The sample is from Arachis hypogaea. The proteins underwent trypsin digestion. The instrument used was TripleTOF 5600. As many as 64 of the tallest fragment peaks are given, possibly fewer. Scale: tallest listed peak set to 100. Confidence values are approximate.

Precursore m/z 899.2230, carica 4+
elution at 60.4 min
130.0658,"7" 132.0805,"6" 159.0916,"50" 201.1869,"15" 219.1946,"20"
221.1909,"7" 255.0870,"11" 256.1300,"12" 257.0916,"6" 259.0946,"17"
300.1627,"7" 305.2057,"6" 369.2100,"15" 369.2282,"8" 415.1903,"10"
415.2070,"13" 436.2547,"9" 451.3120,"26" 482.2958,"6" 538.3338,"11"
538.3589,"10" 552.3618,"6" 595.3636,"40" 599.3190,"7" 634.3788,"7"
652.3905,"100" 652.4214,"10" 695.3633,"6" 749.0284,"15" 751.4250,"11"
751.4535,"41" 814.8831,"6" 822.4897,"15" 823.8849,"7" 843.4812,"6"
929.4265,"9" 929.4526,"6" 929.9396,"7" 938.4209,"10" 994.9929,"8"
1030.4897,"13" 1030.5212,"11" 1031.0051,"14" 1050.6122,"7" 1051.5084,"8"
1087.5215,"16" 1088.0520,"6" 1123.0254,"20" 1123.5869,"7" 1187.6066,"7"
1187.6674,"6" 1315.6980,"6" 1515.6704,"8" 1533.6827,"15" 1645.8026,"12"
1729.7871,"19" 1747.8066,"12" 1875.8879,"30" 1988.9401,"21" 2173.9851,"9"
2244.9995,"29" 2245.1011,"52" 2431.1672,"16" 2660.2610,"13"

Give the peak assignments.
159.0916 [immonium W]; 436.2547 [b1+]; 451.3120 [y1+]; 538.3589 [y2+]; 595.3636 [y3+]; 634.3788 [y4-H2O+]; 652.3905 [y4+]; 695.3633 [b3+]; 751.4535 [y5+]; 814.8831 [b11-H2O++]; 822.4897 [y6+]; 823.8849 [b11++]; 929.4526 [b13-H2O++]; 929.9396 [b13-NH3++]; 994.9929 [b14++]; 1030.5212 [b15++]; 1050.6122 [y8+]; 1051.5084 [b6+]; 1087.5215 [b16++]; 1123.0254 [b17++]; 1515.6704 [b10-H2O+]; 1533.6827 [b10+]; 1729.7871 [b12-H2O+]; 1747.8066 [b12+]; 1875.8879 [b13+]; 1988.9401 [b14+]; 2245.1011 [b17+]; 2431.1672 [b18+]

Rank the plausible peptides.
[+304.2054]-MMQQIDEDHTLTQLANAWLDLAVGGSK[+304.2054]
Match probability: 0.99

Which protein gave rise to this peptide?
Coatomer subunit epsilon (Ahy_Scaffold6g107954, A0A444WP95), residues 158 to 184 (other genes whose proteins hold it: 1).

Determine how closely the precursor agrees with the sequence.
Calculation gives m/z 899.2193, hence an error of +4.2 ppm.

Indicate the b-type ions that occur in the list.
b1, b3, b6, b10, b11, b12, b13, b14, b15, b16, b17 and b18.